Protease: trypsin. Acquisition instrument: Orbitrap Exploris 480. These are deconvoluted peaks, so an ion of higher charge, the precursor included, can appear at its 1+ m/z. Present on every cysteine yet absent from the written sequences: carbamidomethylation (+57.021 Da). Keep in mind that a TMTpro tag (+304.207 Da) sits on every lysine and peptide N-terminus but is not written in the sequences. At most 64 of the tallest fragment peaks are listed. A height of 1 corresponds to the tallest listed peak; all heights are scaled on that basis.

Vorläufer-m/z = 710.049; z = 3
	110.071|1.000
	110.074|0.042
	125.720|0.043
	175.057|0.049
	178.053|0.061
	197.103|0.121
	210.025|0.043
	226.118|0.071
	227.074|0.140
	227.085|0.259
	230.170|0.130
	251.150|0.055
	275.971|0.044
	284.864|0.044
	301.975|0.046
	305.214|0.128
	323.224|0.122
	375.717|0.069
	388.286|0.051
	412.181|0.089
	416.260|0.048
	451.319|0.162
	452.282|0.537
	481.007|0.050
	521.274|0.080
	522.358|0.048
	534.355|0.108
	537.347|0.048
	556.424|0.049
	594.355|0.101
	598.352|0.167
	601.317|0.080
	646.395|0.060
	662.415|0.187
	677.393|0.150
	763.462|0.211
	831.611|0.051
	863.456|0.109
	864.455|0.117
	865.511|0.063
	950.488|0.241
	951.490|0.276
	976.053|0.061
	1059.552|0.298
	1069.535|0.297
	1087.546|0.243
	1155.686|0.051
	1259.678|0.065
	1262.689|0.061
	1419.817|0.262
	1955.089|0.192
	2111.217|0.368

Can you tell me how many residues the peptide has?
Residues: 13.

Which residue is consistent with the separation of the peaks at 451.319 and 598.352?
The peaks are 147.033 apart, matching methionine (M) with oxidation with residue mass 147.035.

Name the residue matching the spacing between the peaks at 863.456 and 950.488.
Gap of 87.032 observed, consistent with residue mass 87.032 for serine (S).

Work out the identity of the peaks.
110.071 imm. H; 305.214 whole tag; 412.181 int PQAD; 451.319 y1; 452.282 b1; 534.355 y2-64; 598.352 y2; 662.415 y3-64; 677.393 b3; 763.462 y4-64; 863.456 b5; 864.455 b5 M+1; 950.488 b6; 951.490 b6 M+1; 1059.552 a7; 1069.535 b7-18; 1087.546 b7

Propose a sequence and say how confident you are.
1) FPQADSHLTTQM(ox)K, 99%